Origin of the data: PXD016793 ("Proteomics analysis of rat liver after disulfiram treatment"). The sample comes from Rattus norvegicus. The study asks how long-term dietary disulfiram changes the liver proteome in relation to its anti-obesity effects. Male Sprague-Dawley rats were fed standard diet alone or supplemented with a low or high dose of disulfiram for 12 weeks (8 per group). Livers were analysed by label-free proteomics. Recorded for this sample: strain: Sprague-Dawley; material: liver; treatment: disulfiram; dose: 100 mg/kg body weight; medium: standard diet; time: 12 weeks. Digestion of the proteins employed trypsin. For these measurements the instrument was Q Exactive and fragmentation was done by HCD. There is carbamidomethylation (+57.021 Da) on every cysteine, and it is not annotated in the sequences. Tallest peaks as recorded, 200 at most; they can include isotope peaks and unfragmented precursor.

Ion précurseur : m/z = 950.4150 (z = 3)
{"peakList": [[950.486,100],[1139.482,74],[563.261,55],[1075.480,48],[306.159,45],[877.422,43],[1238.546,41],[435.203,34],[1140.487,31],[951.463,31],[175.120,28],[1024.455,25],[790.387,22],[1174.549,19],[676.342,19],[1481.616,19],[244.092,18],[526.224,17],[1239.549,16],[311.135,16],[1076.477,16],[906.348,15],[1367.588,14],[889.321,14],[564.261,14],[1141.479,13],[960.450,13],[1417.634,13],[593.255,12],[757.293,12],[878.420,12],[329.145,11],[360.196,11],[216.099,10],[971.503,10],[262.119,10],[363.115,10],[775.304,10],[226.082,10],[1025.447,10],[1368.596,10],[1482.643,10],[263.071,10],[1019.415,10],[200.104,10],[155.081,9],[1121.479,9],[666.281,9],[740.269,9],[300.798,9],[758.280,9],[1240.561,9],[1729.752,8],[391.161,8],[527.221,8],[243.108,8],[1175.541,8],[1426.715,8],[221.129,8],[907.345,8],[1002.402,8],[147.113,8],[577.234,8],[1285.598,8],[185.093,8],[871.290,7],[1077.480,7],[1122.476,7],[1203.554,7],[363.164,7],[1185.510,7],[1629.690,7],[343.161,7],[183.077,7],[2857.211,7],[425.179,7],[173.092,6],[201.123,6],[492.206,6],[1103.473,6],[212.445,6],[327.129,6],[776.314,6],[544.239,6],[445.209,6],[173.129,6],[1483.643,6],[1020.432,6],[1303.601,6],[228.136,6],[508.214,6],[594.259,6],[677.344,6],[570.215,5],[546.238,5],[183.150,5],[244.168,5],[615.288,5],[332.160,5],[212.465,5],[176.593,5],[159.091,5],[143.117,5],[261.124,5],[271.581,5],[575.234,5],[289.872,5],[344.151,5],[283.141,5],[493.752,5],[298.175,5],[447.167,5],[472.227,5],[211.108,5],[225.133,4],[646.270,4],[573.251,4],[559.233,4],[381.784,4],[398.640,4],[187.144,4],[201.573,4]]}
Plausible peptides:
  EAQNTCAMLTTFNEVDM[Oxidation]SNIQEMR, firm, 99%
PTMs: oxidation on M17
Molecular formula: C114H185N33O44S4
Bonds covered: 18 of 23
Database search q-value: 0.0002
Stretches of unproven order: E1-Q3, N4-T5, C6-A7, T11-F12
Fragment matches: a2 = 173.09; y1 = 175.12; b2-18 = 183.08; internal AQ = 200.10; internal NT = 216.10; internal NE-18 = 226.08; internal NI = 228.14; internal QN = 243.11; internal NE = 244.09; internal FN = 262.12; internal DM[Oxidation] = 263.07; y2 = 306.16; b3-18 = 311.14; b3 = 329.15; internal NEV = 343.16; internal CAM = 363.12; internal TFN = 363.16; internal FNE = 391.16; b4-18 = 425.18; y3 = 435.20; internal NTCA = 447.17; internal TFNE = 492.21; b5-18 = 526.22; b5 = 544.24; y4-17 = 546.24; y4 = 563.26; y4 M+1 = 564.26; y5 = 676.34; y5 M+1 = 677.34; b7-18 = 757.29; b7-17 = 758.28; b7 = 775.30; b7 M+1 = 776.31; y6 = 790.39; y7 = 877.42; y7 M+1 = 878.42; b8-17 = 889.32; b8 = 906.35; b8 M+1 = 907.35; y8-64 = 960.45; b9-17 = 1002.40; b9 = 1019.42; y8 = 1024.46; y9-64 = 1075.48; y9-64 M+1 = 1076.48; y9-64 M+2 = 1077.48; y9-18 = 1121.48; y9-18 M+1 = 1122.48; y9 = 1139.48; y9 M+1 = 1140.49; y10-64 = 1174.55; y10 = 1238.55; y10 M+1 = 1239.55; y10 M+2 = 1240.56; y11-64 = 1303.60; y11 = 1367.59; y11 M+1 = 1368.60; y12-64 = 1417.63; y12 = 1481.62; b13 = 1482.64; b13 M+1 = 1483.64; y14 = 1729.75